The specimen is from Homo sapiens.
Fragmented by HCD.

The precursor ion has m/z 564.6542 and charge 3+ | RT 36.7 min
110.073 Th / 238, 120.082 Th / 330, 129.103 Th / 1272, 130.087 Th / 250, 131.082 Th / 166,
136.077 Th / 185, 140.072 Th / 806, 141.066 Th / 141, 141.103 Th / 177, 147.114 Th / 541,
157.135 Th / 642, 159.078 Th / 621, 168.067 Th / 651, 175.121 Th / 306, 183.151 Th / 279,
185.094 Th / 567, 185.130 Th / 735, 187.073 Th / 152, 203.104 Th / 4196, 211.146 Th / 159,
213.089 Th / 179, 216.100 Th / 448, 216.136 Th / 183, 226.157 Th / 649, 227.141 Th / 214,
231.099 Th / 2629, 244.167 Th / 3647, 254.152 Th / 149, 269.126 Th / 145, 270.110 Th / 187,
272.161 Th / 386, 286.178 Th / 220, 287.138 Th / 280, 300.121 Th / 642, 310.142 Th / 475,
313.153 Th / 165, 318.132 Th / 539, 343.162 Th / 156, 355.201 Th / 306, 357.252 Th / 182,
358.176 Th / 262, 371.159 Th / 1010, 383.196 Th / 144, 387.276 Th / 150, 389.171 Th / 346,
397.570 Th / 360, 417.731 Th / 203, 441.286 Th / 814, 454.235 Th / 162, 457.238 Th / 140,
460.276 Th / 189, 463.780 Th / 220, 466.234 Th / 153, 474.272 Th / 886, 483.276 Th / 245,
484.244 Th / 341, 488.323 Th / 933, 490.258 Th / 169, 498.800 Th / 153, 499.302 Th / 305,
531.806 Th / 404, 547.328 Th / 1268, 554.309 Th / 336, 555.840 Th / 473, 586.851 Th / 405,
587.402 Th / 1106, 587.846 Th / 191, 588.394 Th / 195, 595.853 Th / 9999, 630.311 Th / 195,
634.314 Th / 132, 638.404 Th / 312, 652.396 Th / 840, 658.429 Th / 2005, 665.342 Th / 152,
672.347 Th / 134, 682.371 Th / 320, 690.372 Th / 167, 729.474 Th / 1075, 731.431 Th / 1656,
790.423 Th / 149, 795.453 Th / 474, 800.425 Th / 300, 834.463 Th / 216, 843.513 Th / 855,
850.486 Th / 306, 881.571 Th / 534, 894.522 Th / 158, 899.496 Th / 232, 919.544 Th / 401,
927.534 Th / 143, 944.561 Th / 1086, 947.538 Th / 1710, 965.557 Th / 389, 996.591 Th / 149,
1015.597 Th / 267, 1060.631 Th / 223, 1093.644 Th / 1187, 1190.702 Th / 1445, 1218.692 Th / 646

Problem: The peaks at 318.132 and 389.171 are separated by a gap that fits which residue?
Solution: The gap comes to 71.039. The residue that fits is alanine (A), residue mass 71.037.

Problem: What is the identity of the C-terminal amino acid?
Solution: Lysine (K)

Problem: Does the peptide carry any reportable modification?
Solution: No modifications to list.

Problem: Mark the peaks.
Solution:
595.853 → y(11) 2+
203.104 → a(2)
244.167 → y(2)
231.099 → b(2)
731.431 → y(14) 2+
1190.702 → y(11)
129.103 → y(1)-H2O
547.328 → y(10) 2+
1093.644 → y(10)
371.159 → b(4)-H2O
652.396 → y(12) 2+
441.286 → y(8) 2+
185.130 → int. AL
226.157 → y(2)-H2O
157.135 → int. AL-CO
300.121 → b(3)-H2O
159.078 → int. SA
147.114 → y(1)
318.132 → b(3)
881.571 → y(8)
310.142 → int. PPD
586.851 → y(11)-H2O 2+
272.161 → int. SAL
389.171 → b(4)
484.244 → b(5)-H2O
183.151 → int. LP-CO
130.087 → y(1)-NH3
227.141 → y(2)-NH3
270.110 → int. PDG
357.252 → y(3)
213.089 → b(2)-H2O
131.082 → int. SA-CO
211.146 → int. LP
498.800 → y(9) 2+
996.591 → y(9)
254.152 → int. SAL-H2O
141.066 → int. SA-H2O

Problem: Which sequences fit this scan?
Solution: {"TESALPPDGRPTLLPK": "near certain"}